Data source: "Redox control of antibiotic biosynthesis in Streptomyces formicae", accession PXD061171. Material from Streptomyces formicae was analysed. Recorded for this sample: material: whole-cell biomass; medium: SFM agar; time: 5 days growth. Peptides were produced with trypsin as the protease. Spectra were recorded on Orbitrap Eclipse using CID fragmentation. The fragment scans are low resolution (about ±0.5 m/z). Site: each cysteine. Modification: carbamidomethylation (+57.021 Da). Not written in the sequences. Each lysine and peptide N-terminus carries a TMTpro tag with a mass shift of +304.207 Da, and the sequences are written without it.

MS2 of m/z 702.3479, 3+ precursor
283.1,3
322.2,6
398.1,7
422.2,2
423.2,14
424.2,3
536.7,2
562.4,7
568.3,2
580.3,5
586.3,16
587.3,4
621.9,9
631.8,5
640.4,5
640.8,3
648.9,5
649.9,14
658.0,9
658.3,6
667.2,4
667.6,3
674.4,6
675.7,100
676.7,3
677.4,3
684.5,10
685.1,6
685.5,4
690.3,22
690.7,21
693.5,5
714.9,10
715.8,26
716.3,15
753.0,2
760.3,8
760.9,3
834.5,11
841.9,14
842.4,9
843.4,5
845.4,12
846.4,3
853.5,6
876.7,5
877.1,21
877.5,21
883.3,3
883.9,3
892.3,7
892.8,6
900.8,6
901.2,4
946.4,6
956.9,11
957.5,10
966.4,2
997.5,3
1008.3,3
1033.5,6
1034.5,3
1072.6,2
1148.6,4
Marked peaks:
| m/z | ion |
|---|---|
| 322.2 | y2 |
| 423.2 | y3 |
| 424.2 | y3 13C |
| 562.4 | b3 |
| 568.3 | y4-H2O |
| 580.3 | b9++ |
| 586.3 | y4 |
| 587.3 | y4 13C |
| 621.9 | b10-H2O++ |
| 631.8 | y10++ |
| 715.8 | y12++ |
| 760.3 | b12++ |
| 841.9 | b13++ |
| 845.4 | y6 |
| 846.4 | y6 13C |
| 946.4 | y7 |
| 956.9 | b15-H2O++ |
| 957.5 | b7 |
| 1033.5 | y8 |
| 1034.5 | y8 13C |
| 1072.6 | b8 |
| 1148.6 | y9 |
Possible identities:
- GAEIPANDSTCVYTFR, probability 99%
Modified residues: only the fixed ones | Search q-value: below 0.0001 | Source protein: Viral protein TPX (KY5_3329c, A0A291QA24) | Residues: 570-585 | Protein's organism: Streptomyces formicae | Neutral mass: 2104.022 Da | Order not shown by the fragments: G1-E3, P5-A6, C11-V12, F15-R16